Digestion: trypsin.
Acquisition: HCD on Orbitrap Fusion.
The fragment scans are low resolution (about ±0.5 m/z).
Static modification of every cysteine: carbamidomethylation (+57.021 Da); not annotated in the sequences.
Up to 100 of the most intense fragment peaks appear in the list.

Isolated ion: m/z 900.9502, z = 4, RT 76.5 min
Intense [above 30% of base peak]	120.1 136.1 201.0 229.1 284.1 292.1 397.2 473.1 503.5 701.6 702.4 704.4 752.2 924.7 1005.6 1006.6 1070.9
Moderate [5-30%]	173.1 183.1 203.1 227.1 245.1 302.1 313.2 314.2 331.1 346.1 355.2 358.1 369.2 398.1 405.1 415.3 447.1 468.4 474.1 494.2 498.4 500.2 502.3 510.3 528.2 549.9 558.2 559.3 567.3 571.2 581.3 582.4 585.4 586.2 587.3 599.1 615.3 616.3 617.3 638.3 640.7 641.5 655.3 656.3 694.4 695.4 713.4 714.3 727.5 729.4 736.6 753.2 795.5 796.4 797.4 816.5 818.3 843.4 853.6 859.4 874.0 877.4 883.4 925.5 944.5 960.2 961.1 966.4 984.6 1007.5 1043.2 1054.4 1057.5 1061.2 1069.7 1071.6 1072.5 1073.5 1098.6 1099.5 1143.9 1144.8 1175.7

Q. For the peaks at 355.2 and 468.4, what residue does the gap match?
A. The difference is 113.2, which corresponds to leucine or isoleucine (L/I), residue mass 113.1.

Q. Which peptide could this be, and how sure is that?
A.
- DLEDIGAGDQGIMFGYATDETPEGLPLTILLAHK - 0.99

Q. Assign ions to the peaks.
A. 120.1: immonium F | 136.1: immonium Y | 201.0: a(2) | 229.1: b(2) | 284.1: y(2) | 355.2: y(3) | 358.1: b(3) | 468.4: y(4) | 473.1: b(4) | 474.1: b(4) iso1 | 503.5: y(9)++ | 581.3: y(5) | 582.4: y(5) iso1 | 586.2: b(5) | 615.3: a(6) | 694.4: y(6) | 701.6: y(13)++ | 752.2: y(14)++ | 795.5: y(7) | 796.4: y(7) iso1 | 877.4: b(17)++ | 924.7: y(17)++ | 960.2: y(18)++ | 1005.6: y(9) | 1006.6: y(9) iso1 | 1054.4: b(11)-NH3 | 1175.7: y(11)

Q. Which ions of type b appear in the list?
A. b2, b3, b4, b5 and b17.

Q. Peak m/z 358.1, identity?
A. The ion at m/z 358.1 is b(3), corresponding to the first 3 residues (DLE), charge 1+.